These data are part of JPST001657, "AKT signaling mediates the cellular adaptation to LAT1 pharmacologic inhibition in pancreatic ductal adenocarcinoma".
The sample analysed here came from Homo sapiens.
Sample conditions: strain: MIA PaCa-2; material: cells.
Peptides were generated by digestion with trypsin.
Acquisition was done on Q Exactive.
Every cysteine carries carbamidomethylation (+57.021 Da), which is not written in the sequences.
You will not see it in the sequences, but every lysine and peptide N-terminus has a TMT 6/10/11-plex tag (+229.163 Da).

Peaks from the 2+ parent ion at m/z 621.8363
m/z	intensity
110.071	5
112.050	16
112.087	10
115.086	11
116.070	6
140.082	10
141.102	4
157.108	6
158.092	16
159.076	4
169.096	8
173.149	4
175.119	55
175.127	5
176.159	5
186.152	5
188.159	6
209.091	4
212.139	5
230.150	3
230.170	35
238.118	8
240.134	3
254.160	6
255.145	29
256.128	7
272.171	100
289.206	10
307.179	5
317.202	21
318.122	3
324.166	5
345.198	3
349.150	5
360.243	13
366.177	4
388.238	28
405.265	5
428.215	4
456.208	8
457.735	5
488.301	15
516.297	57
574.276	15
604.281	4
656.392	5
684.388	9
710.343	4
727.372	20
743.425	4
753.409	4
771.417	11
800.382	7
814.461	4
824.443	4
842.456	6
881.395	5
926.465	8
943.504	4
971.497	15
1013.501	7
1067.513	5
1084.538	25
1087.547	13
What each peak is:
imm R-NH3 112.09
int. PA-CO 141.10
y1-H2O 157.11
y1-NH3 158.09
int. AS 159.08
int. PA 169.10
y1 175.12
tag ion 230.17
int. PAS-H2O 238.12
y2-H2O 254.16
y2-NH3 255.15
int. PAS 256.13
y2 272.17
a1 289.21
b1 317.20
a2 360.24
b2 388.24
y8^2 428.22
int. PASAE 456.21
a3 488.30
b3 516.30
a5 656.39
b5 684.39
y7-NH3 710.34
y7 727.37
a6 743.43
b6-H2O 753.41
b6 771.42
a7 814.46
b7-H2O 824.44
b7 842.46
y9 926.47
a8 943.50
b8 971.50
Possible sequences: {"SAQPASAEPR": "confident"}
Calculated monoisotopic mass: 1241.6567 Da | Precursor error: +1.1 ppm | Bond coverage: 8 of 9 | Source protein: Talin-1 (TLN1, Q9Y490) | Residues: 625-634 | Protein's organism: Homo sapiens | Neutral mass: 1241.658 Da